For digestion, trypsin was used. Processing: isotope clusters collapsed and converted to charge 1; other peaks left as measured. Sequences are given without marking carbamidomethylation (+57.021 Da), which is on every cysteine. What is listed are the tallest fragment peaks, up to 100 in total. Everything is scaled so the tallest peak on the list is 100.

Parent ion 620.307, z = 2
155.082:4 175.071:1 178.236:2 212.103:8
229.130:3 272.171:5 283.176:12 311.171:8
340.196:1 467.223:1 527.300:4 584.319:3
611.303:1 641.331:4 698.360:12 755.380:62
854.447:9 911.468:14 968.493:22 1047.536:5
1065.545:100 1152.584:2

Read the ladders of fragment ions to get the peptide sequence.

A precursor at m/z 620.307 with charge 2+ means a neutral mass of 1238.599 Da.

y ions in order from the C-terminus, measured from water plus a proton (19.018):
y2 272.171: +253.153 = a gap, perhaps P + R
y 527.300: +255.129 = residues not identified by this step
y 584.319: +57.019 = G
y 641.331: +57.012 = G
y 698.360: +57.029 = G
y 755.380: +57.020 = G
y 854.447: +99.067 = V
y 911.468: +57.021 = G
y 968.493: +57.025 = G
y 1065.545: +97.052 = P
y 1152.584: +87.039 = S
MH+ exceeds the last y ion by 87.02, corresponding to S

What the steps support is SSPGGVGGGG[255.129][253.153]; they leave the rest open.

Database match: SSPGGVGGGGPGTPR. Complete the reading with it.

The gap of 255.129 is PGT, calculated 255.122.
The gap of 253.153 is PR, calculated 253.154.
Total: 1238.600 Da calculated, 1238.599 Da from the precursor.

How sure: very strong
Assigned peaks: 1065.545 -> y13, 755.380 -> y9, 968.493 -> y12, 911.468 -> y11, 698.360 -> y8, 854.447 -> y10, 311.171 -> internal PGGV, 212.103 -> internal PGG, 1047.536 -> y13-H2O, 272.171 -> y2, 641.331 -> y7, 155.082 -> internal PG, 527.300 -> y5, 584.319 -> y6, 1152.584 -> y14, 611.303 -> precursor-H2O++, 175.071 -> b2, 467.223 -> b6-H2O